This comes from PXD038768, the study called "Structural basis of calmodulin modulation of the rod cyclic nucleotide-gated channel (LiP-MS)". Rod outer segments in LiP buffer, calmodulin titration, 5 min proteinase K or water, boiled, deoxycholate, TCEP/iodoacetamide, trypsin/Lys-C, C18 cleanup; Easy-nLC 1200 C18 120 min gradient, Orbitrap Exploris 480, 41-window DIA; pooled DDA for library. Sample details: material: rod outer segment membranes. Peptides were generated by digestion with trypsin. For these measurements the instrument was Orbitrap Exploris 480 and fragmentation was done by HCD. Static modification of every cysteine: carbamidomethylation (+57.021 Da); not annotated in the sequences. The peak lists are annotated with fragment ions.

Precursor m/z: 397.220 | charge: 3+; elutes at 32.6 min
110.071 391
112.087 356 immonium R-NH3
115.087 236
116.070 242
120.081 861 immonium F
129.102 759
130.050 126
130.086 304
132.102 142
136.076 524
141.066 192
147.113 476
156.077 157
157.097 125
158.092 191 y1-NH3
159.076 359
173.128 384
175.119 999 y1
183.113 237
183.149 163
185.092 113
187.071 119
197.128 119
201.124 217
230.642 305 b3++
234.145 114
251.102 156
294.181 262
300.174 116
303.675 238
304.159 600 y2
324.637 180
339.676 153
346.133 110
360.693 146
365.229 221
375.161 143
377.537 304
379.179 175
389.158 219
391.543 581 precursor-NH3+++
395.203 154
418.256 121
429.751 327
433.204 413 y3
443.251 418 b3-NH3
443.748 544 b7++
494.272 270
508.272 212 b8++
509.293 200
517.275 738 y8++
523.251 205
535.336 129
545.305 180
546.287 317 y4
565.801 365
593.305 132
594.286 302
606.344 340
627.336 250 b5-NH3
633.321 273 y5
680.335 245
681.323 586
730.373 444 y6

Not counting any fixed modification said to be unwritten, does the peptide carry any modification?
No, none.

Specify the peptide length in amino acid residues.
9 residues.

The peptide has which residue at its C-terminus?
It is arginine (R).

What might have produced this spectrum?
RFRPSLEER
Estimated confidence: 99%

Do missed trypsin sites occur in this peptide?
No cut occurred after R1, so the count is 1.